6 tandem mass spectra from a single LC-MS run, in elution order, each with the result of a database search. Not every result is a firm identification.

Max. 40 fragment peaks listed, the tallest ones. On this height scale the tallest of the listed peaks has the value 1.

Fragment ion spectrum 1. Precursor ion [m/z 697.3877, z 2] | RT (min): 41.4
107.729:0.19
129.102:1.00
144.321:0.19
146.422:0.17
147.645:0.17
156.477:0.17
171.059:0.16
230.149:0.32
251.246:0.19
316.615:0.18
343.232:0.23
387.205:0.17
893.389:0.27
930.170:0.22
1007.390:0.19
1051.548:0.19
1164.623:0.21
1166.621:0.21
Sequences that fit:
- KTIQSAPSSYIAK | low
- TKIEAFQTQISK | very low
Explained peaks (top candidate): y(1)-H2O at 129.10 | b(2) at 230.15 | b(3) at 343.23 | y(10) at 1051.55 | y(11) at 1164.62

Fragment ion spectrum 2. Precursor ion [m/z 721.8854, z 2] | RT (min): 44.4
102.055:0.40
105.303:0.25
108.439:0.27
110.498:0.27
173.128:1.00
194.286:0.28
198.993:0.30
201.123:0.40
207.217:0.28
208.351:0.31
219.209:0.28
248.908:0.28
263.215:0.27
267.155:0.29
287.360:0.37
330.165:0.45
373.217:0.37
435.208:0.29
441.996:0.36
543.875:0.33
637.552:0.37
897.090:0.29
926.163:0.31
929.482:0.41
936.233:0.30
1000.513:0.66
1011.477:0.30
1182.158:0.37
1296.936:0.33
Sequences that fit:
- TVELANSQNITPR | fairly high
Modifications: none | Bonds covered: 5 of 12 | Source protein: Tetratricopeptide repeat protein 38 (TTC38, A0A671YTU2) | Taxon: Sparus aurata
Explained peaks: imm(E) at 102.06 | a(2) at 173.13 | b(2) at 201.12 | b(3) at 330.17 | y(3) at 373.22 | y(8) at 929.48 | y(9) at 1000.51

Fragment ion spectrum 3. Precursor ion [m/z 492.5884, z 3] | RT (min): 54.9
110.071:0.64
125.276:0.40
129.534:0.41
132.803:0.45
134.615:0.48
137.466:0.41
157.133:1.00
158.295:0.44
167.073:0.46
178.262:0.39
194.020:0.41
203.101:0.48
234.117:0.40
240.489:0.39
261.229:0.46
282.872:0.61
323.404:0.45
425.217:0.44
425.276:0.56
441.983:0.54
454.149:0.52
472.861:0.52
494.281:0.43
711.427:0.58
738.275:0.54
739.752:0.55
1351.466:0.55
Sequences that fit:
- ATFFGEVLSVYSR | low
Explained peaks: y(3) at 425.22

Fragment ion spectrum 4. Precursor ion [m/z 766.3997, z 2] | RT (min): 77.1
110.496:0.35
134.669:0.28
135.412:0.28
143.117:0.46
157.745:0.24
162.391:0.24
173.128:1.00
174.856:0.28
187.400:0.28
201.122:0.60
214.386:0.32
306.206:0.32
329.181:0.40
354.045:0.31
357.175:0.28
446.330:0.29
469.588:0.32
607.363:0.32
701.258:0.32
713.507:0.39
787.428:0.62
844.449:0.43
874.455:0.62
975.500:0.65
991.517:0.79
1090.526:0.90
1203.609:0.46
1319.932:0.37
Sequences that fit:
- SIQLDTSPSTDVLR | fairly high
Modifications: none | Bonds covered: 6 of 13 | Source protein: Proteasome assembly chaperone 1 (psmg1, A0A671TTW9) | Taxon: Sparus aurata
Explained peaks: a(2) at 173.13 | b(2) at 201.12 | b(3) at 329.18 | int QLD at 357.18 | y(7) at 787.43 | y(8) at 874.46 | y(9) at 975.50 | y(10) at 1090.53 | y(11) at 1203.61

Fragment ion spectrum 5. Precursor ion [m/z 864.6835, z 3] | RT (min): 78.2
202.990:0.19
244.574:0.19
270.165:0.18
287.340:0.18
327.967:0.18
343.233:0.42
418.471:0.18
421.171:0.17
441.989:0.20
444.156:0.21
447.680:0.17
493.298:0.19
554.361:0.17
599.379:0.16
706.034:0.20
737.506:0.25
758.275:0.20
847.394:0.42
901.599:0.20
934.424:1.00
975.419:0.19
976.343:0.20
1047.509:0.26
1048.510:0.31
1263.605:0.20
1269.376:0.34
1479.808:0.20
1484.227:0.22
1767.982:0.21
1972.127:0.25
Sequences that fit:
- AC(cam)TEGC(cam)EC(cam)DEGYLLSGDTC(cam)APVK | low
Explained peaks: y(3) at 343.23 | b(4)-H2O at 444.16 | y(8) at 847.39 | y(9) at 934.42 | y(10) at 1047.51 | y(10) 13C at 1048.51 | b(11) at 1269.38

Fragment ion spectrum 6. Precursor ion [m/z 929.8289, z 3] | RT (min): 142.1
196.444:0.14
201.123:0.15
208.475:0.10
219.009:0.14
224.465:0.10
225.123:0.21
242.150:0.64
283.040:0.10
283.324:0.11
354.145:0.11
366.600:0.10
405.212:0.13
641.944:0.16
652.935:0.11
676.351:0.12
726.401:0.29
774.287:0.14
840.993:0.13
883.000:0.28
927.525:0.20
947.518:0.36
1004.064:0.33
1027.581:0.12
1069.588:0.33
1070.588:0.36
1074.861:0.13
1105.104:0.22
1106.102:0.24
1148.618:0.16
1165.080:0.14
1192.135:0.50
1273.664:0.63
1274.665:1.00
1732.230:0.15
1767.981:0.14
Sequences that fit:
- IQYSSAMLESLLPGVRDLSLQPVDR | fairly high
Modifications: none | Bonds covered: 10 of 24 | Source protein: Aminopeptidase (NPEPPS, A0A671TTU8) | Taxon: Sparus aurata
Explained peaks: int SL at 201.12 | b(2)-NH3 at 225.12 | b(2) at 242.15 | b(3) at 405.21 | y(13)++ at 726.40 | y(16)++ at 883.00 | y(8) at 927.53 | y(17)++ at 947.52 | y(18)++ at 1004.06 | y(19)++ at 1069.59 | y(20)++ at 1105.10 | y(21)++ at 1148.62 | y(22)++ at 1192.14 | y(23)++ at 1273.66

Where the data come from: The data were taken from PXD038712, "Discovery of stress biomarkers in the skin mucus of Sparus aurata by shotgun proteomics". In terms of species, the sample is from Sparus aurata. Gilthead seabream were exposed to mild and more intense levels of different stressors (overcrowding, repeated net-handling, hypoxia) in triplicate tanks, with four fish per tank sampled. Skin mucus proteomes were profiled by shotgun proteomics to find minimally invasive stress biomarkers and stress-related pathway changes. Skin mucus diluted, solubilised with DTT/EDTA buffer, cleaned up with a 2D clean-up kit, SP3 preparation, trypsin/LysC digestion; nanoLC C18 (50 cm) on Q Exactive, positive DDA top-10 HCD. The sample was digested using trypsin. The instrument in this experiment was Q Exactive.